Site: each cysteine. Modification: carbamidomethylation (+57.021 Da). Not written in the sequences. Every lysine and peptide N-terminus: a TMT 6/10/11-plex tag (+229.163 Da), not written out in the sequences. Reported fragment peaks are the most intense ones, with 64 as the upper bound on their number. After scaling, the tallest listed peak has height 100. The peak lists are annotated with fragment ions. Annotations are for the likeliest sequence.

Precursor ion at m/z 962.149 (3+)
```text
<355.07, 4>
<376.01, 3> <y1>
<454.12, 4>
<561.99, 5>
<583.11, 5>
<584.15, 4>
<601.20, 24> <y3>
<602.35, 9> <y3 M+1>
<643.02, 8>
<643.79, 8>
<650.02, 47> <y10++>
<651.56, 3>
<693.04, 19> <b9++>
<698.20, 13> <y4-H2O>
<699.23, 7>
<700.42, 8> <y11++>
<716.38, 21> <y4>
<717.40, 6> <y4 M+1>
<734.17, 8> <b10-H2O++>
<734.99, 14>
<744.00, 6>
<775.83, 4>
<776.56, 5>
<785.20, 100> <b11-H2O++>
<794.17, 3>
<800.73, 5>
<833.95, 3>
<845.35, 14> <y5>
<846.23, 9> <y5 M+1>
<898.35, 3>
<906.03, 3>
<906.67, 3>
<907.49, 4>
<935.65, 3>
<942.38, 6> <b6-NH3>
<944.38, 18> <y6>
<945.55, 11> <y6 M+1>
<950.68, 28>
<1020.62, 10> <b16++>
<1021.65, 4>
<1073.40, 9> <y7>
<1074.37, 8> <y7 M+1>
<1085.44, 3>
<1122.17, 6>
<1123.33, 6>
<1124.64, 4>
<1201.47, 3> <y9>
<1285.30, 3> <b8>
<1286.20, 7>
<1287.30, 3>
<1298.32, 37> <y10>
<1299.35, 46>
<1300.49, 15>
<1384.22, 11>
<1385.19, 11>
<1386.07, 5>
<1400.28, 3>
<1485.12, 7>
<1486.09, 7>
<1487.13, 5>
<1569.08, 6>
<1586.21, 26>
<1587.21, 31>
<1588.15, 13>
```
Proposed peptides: {"TQDQQEYYVTTPGAEVEDPQK": "99%"}
Modified residues: only the fixed ones; Molecular formula: C120[13C]8H196N28[15N]2O45; Calculated monoisotopic mass: 2883.4180 Da; Explained intensity: 52%; Bond coverage: 11 of 20; Observed mass: 2883.425 Da; Order not fixed by the main ion series: T1-Y8, G13-A14, P19-Q20

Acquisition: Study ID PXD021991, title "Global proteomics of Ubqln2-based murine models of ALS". Species listed for the study: Homo sapiens and Mus musculus. Urea lysis, reduction/alkylation, methanol-chloroform precipitation, LysC/trypsin digestion, TMT10-plex labelling, basic-pH reversed-phase fractionation (12 fractions), nanoLC C18 with SPS-MS3 on an Orbitrap Fusion. Recorded for this sample: material: hippocampus; tmt channels: Ubqln2 knockout and wild type littermates mixed; method: TMT10-plex SPS-MS3, Orbitrap Fusion; fraction: 5. Protease: trypsin. These are CID spectra. Fragment masses are of low resolution, good to about 0.5 m/z.